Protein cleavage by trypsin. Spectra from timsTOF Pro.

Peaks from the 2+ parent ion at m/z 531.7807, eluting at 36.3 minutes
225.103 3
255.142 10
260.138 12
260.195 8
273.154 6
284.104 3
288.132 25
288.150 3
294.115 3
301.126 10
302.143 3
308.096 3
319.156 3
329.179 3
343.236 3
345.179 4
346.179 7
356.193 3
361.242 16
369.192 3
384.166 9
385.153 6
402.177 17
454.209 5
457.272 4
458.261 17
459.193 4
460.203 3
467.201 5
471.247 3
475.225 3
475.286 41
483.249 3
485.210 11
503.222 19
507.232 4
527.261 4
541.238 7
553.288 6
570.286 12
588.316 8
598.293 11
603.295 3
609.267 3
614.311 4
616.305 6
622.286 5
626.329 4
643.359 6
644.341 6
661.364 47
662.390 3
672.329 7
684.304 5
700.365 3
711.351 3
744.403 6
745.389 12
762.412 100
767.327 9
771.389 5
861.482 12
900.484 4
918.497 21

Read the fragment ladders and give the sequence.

A precursor at m/z 531.7807 with charge 2+ means a neutral mass of 1061.547 Da.

From a start of water plus a proton (19.018), the y ions read from the C-terminal end:
y2 260.195: +241.177 = possibly K + L/I (order not shown)
y3 361.242: +101.047 = T
y4 475.286: +114.044 = N
y5 661.364: +186.078 = W
y6 762.412: +101.048 = T
y7 861.482: +99.070 = V
y8 918.497: +57.015 = G
Subtracting the last y ion from MH+: 144.06 = possibly G + S (order not shown)

From these steps alone: [144.06 Da]GVTWNT[241.177 Da].

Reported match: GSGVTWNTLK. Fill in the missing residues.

GS accounts for the 144.06 gap (calc. 144.053).
LK accounts for the 241.177 gap (calc. 241.179).
Peptide mass: 1061.551 Da (calculated).

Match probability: 99%
Interpreted peaks: 762.412 = y6, 661.364 = y5, 475.286 = y4, 288.132 = int(TW), 918.497 = y8, 503.222 = int(TWNT), 458.261 = y4-NH3, 402.177 = int(TWN), 361.242 = y3, 745.389 = y6-NH3, 861.482 = y7, 260.138 = int(TW-CO), 301.126 = int(WN), 384.166 = int(TWN-H2O), 260.195 = y2, 644.341 = y5-NH3, 744.403 = y6-H2O, 643.359 = y5-H2O, 684.304 = b7-H2O, 900.484 = y8-H2O, 457.272 = y4-H2O, 343.236 = y3-H2O, 329.179 = int(NTL)